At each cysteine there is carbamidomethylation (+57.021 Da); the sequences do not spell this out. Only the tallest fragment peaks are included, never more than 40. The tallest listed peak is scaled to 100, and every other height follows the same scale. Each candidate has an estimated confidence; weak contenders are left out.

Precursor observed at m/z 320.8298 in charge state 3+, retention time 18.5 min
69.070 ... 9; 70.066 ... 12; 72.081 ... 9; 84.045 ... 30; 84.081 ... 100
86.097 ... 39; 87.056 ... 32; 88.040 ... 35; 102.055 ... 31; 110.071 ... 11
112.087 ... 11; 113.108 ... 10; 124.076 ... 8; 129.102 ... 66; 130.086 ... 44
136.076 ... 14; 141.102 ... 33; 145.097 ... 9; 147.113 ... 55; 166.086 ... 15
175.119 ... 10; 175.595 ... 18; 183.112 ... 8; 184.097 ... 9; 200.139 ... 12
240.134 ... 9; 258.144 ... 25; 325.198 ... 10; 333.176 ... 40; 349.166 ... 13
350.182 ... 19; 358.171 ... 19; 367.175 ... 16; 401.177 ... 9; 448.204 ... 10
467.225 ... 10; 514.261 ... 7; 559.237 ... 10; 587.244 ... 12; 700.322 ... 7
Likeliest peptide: NLREDGEK
How sure: high
Lower-ranked matches: n/a
Calculated monoisotopic mass: 959.4672 Da; Precursor mass error: +0.4 ppm; Explained intensity: 70%; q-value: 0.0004; Observed mass: 959.468 Da
Fragment annotation: {"y1": 147.113, "y3": 333.176, "y4": 448.204, "y6^2": 367.175, "y1-H2O": 129.102, "y1-NH3": 130.086, "y2-H2O": 258.144, "y5-H2O": 559.237, "y6-H2O^2": 358.171, "a1": 87.056, "a2": 200.139, "int RED": 401.177, "int LRED": 514.261, "E-H2O immonium": 84.045, "K-NH3 immonium": 84.081, "L/I immonium": 86.097, "D immonium": 88.040, "E immonium": 102.055, "R-NH3 immonium": 112.087}

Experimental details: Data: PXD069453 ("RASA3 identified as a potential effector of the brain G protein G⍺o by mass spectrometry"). The sample under study is from Mus musculus. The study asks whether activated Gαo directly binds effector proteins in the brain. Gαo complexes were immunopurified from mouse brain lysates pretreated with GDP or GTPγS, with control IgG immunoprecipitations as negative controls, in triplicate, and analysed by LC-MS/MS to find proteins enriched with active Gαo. Sample details: material: whole brain lysate immunoprecipitate; treatment: anti-Gαo IP, GTPγS; dose: 100 µM nucleotide; extract: gel plug in-gel tryptic digest. Cleaved with trypsin. Note that the instrument was Q Exactive Plus.